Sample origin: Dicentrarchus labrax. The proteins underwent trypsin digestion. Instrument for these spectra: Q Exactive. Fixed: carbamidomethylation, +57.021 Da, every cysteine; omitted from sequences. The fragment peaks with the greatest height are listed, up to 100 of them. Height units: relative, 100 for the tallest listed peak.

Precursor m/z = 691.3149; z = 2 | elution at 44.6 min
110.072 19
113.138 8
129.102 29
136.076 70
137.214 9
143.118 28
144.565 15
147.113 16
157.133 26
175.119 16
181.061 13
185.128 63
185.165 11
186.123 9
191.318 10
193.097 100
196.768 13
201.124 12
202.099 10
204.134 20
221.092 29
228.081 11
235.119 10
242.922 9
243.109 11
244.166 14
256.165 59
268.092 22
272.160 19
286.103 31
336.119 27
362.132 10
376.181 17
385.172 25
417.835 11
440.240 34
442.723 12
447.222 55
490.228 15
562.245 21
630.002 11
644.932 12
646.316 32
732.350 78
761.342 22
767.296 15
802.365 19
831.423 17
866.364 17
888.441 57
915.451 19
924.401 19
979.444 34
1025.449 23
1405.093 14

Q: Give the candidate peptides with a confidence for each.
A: GYDSAGVGIDAGN(+0.98)GK
Match confidence: near certain
Other possibilities: none in contention

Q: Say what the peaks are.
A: 147.113 -> y1 | 204.134 -> y2 | 376.181 -> y4 | 447.222 -> y5 | 562.245 -> y6 | 732.350 -> y8 | 831.423 -> y9 | 888.441 -> y10 | 221.092 -> b2 | 336.119 -> b3 | 129.102 -> y1-H2O | 186.123 -> y2-H2O | 802.365 -> b9-H2O | 193.097 -> a2 | 136.076 -> immonium Y

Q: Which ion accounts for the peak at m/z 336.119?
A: It is b3 at m/z 336.119: the first 3 residues (GYD), charge 1+.

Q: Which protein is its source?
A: glutamine--fructose-6-phosphate transaminase (isomerizing) (A0A8P4K3S6), residues 34 to 48 (shared; other genes: 4).

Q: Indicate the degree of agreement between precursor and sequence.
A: The error is -0.4 ppm, given a calculated m/z of 691.3151.

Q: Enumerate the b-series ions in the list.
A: b2 and b3.